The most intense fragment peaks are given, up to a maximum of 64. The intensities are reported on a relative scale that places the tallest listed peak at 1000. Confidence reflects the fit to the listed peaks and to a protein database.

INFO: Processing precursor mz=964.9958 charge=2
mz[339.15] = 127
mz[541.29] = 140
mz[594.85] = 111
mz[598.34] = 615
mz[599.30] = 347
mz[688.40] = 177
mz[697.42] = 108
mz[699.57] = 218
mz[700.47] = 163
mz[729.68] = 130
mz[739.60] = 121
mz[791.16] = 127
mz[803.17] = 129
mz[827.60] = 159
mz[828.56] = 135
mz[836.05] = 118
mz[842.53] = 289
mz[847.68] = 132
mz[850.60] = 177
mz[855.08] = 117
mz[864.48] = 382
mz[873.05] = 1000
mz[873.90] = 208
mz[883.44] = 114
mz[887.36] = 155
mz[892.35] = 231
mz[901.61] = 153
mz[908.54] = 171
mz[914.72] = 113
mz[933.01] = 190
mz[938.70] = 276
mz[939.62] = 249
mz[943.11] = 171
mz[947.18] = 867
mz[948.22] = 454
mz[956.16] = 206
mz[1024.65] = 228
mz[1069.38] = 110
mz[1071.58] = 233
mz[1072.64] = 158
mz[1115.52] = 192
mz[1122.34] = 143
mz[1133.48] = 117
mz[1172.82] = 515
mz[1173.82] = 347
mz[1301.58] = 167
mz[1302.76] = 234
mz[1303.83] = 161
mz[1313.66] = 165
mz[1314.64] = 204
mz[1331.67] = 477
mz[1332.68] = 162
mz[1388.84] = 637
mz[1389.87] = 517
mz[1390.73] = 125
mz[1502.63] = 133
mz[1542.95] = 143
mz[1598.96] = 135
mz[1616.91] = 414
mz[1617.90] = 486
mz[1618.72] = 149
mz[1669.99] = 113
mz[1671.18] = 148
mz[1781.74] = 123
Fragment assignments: 598.34 is y5+ | 699.57 is y6+ +T | 827.60 is y7+ +Q | 1071.58 is y9+ +DE | 1172.82 is y10+ +T | 1301.58 is y11+ +E | 1388.84 is y12+ +S | 1616.91 is y14+ +N(deam)L | 873.05 is y15++ +Q | 908.54 is y16++ +A | 541.29 is b5+ | 1331.67 is b12+ | 1669.99 is b15+ +PLQ | 938.70 is y8-H2O+ | 1598.96 is y14-H2O+ | 739.60 is b7-H2O+ | 1313.66 is b12-H2O+ | 1314.64 is b12-NH3+ | 956.16 is precursor-H2O++ | 1072.64 is y9+ isotope | 1173.82 is y10+ isotope | 1332.68 is b12+ isotope | 1389.87 is y12+ isotope | 1617.90 is y14+ isotope
Likeliest peptide: IAQN(deam)LSETDEQTPLQIK
Reliability: moderate, 80%
Other possibilities: IAQ(deam)NLSETDEQTPLQIK (very weak, 10%)
Measured neutral mass: 1927.977 Da

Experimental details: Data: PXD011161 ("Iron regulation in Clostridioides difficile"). The material is from Clostridioides difficile 050-P50-2011. Experimental condition: material: cells (cytoplasmic proteome); genotype: wild type; treatment: high iron; dose: 15 µM iron; time: exponential growth phase; medium: Clostridium difficile minimal medium (CDMM). The peptides result from digestion with trypsin. Acquisition details: instrument LTQ Orbitrap Elite, fragmentation CID. Fragments were measured at unit resolution, so match them within 0.5 m/z.